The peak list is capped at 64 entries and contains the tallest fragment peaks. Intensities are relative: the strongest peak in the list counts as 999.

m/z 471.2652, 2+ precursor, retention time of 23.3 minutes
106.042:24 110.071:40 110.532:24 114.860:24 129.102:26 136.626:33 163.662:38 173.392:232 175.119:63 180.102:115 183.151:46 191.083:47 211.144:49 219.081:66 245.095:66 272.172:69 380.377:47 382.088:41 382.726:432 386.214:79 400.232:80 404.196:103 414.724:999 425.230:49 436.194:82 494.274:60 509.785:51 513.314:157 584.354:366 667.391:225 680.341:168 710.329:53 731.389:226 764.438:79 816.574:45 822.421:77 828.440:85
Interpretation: LPM[+15.9949]AIQPR
ID confidence: 99%
Bonds covered: 7 of 7; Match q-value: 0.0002; From protein: Uncharacterized protein (FEAC_14270, A0A0D8FU33); Protein's organism: Ferrimicrobium acidiphilum; Measured neutral mass: 940.516 Da; Order taken from the database: none
Assigned peaks: 175.12 = y1, 183.15 = a2, 191.08 = int. M[+15.9949]A-28, 211.14 = b2, 219.08 = int. M[+15.9949]A, 245.10 = int. PM[+15.9949], 272.17 = y2, 382.73 = y7-64^2, 400.23 = y3, 414.72 = y7^2, 513.31 = y4, 584.35 = y5, 667.39 = y6-64, 731.39 = y6, 764.44 = y7-64, 828.44 = y7

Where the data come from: The sample derives from Ferrimicrobium acidiphilum DSM 19497. Sample conditions: run type: fraction series; strain: DSM 19497; material: cells; fraction: basic reverse phase fraction 10. Peptides were generated by digestion with trypsin. Instrument used: Orbitrap Fusion. Fragmentation used: HCD.